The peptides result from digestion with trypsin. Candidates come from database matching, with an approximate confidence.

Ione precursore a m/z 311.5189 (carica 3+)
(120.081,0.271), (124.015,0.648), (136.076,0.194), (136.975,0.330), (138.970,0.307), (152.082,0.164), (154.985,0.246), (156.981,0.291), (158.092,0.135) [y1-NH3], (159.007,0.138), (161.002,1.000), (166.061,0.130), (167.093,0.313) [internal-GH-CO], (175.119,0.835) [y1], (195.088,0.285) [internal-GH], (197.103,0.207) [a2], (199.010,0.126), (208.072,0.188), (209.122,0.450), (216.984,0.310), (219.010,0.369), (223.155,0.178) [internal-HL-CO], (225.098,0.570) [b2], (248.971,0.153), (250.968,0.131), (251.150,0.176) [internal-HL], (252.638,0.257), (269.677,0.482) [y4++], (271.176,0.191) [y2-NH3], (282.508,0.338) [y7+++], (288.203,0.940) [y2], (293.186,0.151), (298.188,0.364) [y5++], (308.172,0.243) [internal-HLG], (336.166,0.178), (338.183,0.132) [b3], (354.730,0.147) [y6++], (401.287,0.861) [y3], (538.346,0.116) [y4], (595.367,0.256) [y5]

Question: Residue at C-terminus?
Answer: R (arginine).

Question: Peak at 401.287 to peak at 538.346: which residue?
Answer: The gap equals 137.059 and corresponds to histidine (H), which has a residue mass of 137.059.

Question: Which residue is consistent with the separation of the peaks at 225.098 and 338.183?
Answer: Gap 113.085: leucine or isoleucine (L/I), residue mass 113.084.

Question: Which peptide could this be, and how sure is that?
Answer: SHLGHILR [0.99]